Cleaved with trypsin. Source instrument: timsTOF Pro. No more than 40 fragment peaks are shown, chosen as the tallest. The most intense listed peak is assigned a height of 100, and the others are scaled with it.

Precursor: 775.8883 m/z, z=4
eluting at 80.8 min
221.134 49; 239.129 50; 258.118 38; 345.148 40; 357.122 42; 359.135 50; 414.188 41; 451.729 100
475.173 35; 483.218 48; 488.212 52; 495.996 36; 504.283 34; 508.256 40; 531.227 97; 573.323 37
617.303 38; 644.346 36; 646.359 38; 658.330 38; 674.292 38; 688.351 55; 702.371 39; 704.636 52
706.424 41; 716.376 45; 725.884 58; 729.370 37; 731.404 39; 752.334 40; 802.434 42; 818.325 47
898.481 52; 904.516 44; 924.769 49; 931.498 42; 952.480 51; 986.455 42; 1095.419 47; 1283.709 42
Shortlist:
- MGVEAVMALLEATPETPAC[Carbamidomethyl]VVSLSGNQAVR	0.60
Neutral mass: 3099.524 Da
Peak assignments: 644.346 -> y6, 931.498 -> y9, 729.370 -> y14(2+), 488.212 -> b5